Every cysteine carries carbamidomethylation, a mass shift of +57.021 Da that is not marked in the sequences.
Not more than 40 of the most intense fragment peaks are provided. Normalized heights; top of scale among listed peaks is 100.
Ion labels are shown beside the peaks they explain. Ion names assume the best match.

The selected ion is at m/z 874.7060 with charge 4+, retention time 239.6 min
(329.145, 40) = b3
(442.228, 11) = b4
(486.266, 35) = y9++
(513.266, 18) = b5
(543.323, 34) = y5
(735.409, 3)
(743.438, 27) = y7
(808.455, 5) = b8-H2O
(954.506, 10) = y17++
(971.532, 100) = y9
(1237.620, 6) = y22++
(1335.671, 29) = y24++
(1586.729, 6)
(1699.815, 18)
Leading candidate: DNVLAVTLPVDSSYNPDRPNMLLPMSLGPITR, highly likely, 90%
Modified residues: none | Chemical formula: C153H251N41O48S2 | Calculated monoisotopic mass: 3494.7902 Da | Error: +1.4 ppm | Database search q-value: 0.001 | Observed mass: 3494.795 Da

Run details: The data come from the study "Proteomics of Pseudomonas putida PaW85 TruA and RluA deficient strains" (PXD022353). Sample organism: Pseudomonas putida KT2440. The sample: strain: PaW85 (KT2440 isogenic); material: whole cells; genotype: truA deletion; medium: M9 glucose + casamino acids; time: mid-log phase. Cleavage enzyme: trypsin. What were the spectra measured on? LTQ Orbitrap XL.